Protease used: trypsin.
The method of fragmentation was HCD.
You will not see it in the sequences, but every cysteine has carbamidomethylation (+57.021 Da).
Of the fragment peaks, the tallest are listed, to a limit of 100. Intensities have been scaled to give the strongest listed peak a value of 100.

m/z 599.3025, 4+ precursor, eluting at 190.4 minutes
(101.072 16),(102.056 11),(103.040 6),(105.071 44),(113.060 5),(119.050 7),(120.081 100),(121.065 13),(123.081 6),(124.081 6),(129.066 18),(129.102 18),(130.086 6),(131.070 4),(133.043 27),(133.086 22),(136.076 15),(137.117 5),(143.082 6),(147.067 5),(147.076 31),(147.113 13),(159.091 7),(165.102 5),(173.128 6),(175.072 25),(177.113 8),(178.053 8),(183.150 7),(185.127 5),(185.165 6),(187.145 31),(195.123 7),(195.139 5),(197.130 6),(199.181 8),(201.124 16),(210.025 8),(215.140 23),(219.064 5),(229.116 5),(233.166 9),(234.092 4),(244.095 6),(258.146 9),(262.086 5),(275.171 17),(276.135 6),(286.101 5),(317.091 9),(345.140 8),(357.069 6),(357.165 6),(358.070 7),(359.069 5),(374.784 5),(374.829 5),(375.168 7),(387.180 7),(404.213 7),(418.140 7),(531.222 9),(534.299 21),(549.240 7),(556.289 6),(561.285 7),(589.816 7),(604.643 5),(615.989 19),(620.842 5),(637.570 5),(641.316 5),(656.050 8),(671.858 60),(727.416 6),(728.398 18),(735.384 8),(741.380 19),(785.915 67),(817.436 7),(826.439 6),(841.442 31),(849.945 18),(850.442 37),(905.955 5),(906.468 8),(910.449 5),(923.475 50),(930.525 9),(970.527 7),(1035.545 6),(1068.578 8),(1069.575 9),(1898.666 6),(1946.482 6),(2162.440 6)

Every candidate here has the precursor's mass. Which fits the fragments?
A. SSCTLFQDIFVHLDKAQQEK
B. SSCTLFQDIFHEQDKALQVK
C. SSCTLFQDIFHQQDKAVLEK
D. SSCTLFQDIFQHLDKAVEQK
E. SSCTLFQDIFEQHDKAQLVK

Choice D, SSCTLFQDIFQHLDKAVEQK. b and y ions matched to peaks: 10 for A, 9 for B, 11 for C, 14 for D and 9 for E.

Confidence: near certain, 99%
Fragment ions:
- imm. Q, 101.072
- imm. E, 102.056
- imm. F, 120.081
- y1-H2O, 129.102
- y1-NH3, 130.086
- imm. C(cam), 133.043
- a2, 147.076
- y1, 147.113
- b2, 175.072
- internal-TL-CO, 187.145
- internal-TL-H2O, 197.130
- internal-DI-CO, 201.124
- internal-TL, 215.140
- internal-DI, 229.116
- internal-CT-CO, 234.092
- internal-QD, 244.095
- y2-NH3, 258.146
- internal-CT, 262.086
- y2, 275.171
- internal-FQ, 276.135
- b3-H2O, 317.091
- internal-CTL, 375.168
- y3, 404.213
- b4-H2O, 418.140
- b5-H2O, 531.222
- y9²⁺, 534.299
- b5, 549.240
- y10-NH3²⁺, 589.816
- y15³⁺, 615.989
- y11²⁺, 671.858
- y12²⁺, 728.398
- y13²⁺, 785.915
- y7, 817.436
- y14²⁺, 849.945
- y14²⁺ isotope, 850.442
- y15²⁺, 923.475
- y8, 930.525